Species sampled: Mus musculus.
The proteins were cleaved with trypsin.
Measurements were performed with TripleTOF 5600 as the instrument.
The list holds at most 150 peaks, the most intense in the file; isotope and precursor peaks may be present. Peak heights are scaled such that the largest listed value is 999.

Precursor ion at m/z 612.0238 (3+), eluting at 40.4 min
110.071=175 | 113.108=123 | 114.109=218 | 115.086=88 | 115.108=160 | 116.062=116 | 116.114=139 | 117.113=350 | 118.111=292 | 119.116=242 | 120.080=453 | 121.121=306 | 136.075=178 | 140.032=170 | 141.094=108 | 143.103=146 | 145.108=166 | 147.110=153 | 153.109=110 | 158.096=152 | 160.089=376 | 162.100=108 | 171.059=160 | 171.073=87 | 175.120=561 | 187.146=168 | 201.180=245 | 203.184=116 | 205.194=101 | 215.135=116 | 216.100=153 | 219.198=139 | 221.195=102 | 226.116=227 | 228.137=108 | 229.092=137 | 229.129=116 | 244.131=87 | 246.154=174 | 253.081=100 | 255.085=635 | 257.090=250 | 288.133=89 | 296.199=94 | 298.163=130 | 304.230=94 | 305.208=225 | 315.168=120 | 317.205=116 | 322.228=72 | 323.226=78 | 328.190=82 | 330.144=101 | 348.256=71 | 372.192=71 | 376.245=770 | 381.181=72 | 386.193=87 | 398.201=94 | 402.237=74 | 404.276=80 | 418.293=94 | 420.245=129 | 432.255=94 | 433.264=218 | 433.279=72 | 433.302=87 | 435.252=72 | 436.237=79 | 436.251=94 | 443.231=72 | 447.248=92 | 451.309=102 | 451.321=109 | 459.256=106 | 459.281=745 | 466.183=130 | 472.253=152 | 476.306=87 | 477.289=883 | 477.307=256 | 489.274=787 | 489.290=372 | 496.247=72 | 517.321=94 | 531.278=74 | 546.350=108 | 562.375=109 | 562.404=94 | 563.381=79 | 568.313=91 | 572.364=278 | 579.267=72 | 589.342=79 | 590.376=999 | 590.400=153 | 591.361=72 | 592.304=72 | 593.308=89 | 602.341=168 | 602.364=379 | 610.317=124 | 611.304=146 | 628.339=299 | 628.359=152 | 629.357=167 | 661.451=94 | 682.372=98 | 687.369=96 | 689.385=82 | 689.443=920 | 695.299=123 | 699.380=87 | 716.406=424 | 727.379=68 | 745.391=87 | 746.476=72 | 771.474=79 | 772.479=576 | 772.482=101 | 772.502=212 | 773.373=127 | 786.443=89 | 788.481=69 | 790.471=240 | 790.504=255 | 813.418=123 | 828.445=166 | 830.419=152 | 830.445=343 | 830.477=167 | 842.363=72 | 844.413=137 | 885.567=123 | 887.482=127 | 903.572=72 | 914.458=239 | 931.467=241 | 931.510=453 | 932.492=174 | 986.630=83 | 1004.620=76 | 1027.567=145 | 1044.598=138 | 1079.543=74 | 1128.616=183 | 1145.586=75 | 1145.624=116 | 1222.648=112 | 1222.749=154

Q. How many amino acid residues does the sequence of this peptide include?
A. It contains 15 residues.

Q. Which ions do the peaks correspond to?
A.
y1 +R: 175.120
y2 +A: 246.154
y4 +SV: 432.255
y5 +G: 489.274
y6 +I: 602.364
y7 +N: 716.406
y8 +N: 830.445
y9 +T: 931.510
y10 +I: 1044.598
y11 +T: 1145.624
b1 +(+304.21)-A: 376.245
b2 +T: 477.289
b3 +L: 590.376
b4 +V: 689.443
b5 +T: 790.504
b6 +I: 903.572
b7 +T: 1004.620
y2-NH3: 229.129
y5-NH3: 472.253
y7-NH3: 699.380
y8-NH3: 813.418
y9-NH3: 914.458
y10-NH3: 1027.567
y11-NH3: 1128.616
b2-H2O: 459.281
b3-H2O: 572.364
b5-H2O: 772.482
b6-H2O: 885.567
b7-H2O: 986.630
a1: 348.256
a3: 562.375
a4: 661.451
internal NN: 229.092
internal GSVA: 315.168
reporter: 113.108
reporter: 114.109
reporter: 115.108
reporter: 116.114
reporter: 117.113
reporter: 118.111
reporter: 119.116
reporter: 121.121
a3 isotope: 563.381

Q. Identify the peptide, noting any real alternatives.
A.
#1 (+304.21)-ATLVTITNNIGSVAR, probability 99%

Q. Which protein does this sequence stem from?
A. Pantothenate kinase 3 (Pank3, Q8R2W9), residues 292 to 306.

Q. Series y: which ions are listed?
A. y1, y2, y4, y5, y6, y7, y8, y9, y10 and y11.